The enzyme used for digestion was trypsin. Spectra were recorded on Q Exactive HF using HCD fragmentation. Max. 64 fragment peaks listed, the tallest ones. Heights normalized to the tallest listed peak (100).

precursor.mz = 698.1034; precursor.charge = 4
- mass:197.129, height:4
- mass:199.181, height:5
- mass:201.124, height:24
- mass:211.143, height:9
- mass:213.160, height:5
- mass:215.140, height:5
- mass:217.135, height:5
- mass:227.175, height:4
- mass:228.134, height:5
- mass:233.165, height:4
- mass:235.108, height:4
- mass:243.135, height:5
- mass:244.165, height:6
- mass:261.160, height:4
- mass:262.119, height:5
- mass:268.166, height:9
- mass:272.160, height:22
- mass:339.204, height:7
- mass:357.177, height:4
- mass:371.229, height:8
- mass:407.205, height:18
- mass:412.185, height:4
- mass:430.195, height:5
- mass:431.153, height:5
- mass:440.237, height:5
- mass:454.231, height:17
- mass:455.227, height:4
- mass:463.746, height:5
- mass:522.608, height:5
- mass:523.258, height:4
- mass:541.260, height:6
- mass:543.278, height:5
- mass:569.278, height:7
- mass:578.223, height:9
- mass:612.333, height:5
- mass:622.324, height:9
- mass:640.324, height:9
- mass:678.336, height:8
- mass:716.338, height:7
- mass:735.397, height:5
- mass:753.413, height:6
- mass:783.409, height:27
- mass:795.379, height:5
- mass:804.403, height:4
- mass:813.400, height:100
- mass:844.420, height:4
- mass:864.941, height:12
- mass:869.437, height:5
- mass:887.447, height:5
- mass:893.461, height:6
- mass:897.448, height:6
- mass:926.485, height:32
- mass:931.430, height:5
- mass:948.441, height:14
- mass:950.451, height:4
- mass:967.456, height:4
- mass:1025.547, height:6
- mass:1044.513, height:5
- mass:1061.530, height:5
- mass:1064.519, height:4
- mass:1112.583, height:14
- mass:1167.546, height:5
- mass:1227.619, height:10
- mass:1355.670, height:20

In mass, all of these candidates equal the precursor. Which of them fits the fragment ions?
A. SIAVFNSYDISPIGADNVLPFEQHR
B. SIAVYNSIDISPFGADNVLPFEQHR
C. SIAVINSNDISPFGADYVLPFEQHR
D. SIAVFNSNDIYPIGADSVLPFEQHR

Best fit: D
b and y ions that find a matching peak: 11 for A, 11 for B, 11 for C and 20 for D.

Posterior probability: 99%
Explained peaks: {"813.400": "y6", "926.485": "y7", "783.409": "y14++", "201.124": "b2", "272.160": "b3", "1355.670": "y12", "407.205": "y6++", "454.231": "PIGAD internal", "948.441": "b9", "1112.583": "y9", "864.941": "y15++", "1227.619": "y10", "211.143": "PI internal", "268.166": "PIG internal", "371.229": "b4", "678.336": "y12++", "339.204": "PIGA internal", "716.338": "y5", "569.278": "y4", "541.260": "PIGADS internal", "1025.547": "y8", "244.165": "a3", "1044.513": "b10-NH3", "440.237": "y3", "1061.530": "b10", "522.608": "y14+++", "431.153": "NSND internal", "430.195": "SNDI internal", "463.746": "y7++", "262.119": "FN internal", "213.160": "VL internal", "357.177": "IGAD internal", "455.227": "y7-NH3++"}